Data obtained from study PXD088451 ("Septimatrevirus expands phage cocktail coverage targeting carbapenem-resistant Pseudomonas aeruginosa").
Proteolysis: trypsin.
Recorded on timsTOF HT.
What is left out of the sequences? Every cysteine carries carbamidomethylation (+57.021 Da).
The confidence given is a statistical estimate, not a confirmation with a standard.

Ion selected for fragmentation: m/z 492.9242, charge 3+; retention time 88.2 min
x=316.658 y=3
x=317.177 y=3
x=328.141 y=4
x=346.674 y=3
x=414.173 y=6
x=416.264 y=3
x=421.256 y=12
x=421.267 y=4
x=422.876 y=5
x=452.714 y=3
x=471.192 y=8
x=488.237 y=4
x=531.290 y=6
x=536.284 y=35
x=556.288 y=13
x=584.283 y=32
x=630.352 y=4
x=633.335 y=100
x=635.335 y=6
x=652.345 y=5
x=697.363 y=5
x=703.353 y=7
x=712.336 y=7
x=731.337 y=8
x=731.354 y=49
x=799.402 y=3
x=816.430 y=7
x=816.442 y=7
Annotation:
y3 +VFR 421.256
y4 +D 536.284
y5 +P 633.335
y5 2+ 317.177
b3 +FEH 414.173
b4 +G 471.192
b5 +L 584.283
b6 +F 731.354
a5 556.288
a6 703.353
Rank 1: FEHGLFIPDVFR (99%)
PTMs: none
Formula: C72H101N17O17
Explained intensity: 76%
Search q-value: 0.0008
Observed mass: 1475.751 Da